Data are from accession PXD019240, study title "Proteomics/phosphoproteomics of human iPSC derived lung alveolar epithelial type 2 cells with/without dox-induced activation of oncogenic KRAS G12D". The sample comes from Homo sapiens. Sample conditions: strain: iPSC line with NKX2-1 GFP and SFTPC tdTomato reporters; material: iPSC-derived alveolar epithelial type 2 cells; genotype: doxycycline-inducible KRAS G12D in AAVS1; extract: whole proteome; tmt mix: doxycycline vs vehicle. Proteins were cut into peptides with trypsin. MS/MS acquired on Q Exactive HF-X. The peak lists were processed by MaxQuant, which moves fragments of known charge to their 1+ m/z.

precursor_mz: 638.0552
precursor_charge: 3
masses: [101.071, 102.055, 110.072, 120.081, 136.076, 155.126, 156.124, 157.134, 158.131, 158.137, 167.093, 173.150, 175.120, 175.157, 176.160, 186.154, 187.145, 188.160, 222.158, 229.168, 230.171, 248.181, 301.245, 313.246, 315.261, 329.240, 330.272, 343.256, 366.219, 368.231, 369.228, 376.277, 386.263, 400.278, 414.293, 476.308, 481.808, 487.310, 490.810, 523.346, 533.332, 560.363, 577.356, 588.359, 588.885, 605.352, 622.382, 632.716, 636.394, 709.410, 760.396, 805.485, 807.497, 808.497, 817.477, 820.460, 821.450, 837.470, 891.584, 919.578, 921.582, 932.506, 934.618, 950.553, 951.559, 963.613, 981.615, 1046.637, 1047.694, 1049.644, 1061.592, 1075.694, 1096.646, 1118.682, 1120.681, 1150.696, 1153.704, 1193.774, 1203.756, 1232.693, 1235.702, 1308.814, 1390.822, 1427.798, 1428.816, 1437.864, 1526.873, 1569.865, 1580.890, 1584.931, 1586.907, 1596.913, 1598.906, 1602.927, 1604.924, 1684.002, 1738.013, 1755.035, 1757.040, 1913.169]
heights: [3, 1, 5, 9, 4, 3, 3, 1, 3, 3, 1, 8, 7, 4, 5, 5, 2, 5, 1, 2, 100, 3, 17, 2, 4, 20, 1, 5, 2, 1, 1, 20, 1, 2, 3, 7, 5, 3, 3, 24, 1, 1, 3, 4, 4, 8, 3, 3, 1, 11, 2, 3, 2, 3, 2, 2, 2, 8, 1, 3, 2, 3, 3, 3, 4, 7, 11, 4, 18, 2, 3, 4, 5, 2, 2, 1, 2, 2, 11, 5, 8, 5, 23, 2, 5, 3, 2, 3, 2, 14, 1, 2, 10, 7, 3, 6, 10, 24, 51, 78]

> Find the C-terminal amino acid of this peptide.
Lysine (K).

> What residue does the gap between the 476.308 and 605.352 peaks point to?
Observed difference: 129.044. Matching residue: glutamate (E). Residue mass: 129.043.

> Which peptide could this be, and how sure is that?
(tmt)-VFEK(tmt)LQADFK(tmt), probability 99%

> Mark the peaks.
ion	m/z
tag ion	230.171
y2	523.346
y1	376.277
b1	329.240
a5	1047.694
a1	301.245
y4	709.410
b6	1203.756
immonium F	120.081
y5	837.470
b3	605.352
b2	476.308
b4^2	481.808
b5	1075.694
a3	577.356
y6	950.553
immonium Q	101.071
immonium E	102.055